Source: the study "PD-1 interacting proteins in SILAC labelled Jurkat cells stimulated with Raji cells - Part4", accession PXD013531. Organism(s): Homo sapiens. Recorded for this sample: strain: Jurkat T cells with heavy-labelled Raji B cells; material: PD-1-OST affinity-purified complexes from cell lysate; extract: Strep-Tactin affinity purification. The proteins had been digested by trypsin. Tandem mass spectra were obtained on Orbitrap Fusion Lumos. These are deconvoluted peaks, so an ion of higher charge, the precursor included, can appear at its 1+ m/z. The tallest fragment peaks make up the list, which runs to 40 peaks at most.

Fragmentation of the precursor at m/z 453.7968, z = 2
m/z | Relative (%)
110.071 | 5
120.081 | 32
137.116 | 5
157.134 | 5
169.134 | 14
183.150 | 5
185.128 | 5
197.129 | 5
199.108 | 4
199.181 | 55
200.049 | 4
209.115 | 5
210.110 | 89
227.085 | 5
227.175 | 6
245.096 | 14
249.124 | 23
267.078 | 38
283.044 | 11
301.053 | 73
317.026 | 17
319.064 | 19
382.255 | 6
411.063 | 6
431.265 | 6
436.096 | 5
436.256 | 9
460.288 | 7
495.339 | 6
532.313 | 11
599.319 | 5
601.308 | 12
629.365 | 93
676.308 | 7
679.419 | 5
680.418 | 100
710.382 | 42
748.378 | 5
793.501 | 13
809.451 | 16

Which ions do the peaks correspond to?
382.255 y3, 495.339 y4, 680.418 y6, 793.501 y7, 227.175 b2, 137.116 y1-H2O, 199.181 a2

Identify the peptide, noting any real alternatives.
1. LIGQLNLK(+8.01) [98%]

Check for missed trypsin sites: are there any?
No missed cleavages.

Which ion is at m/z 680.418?
m/z 680.418 = y6; the last 6 residues (GQLNLK), charge 1+.

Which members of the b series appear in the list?
b2.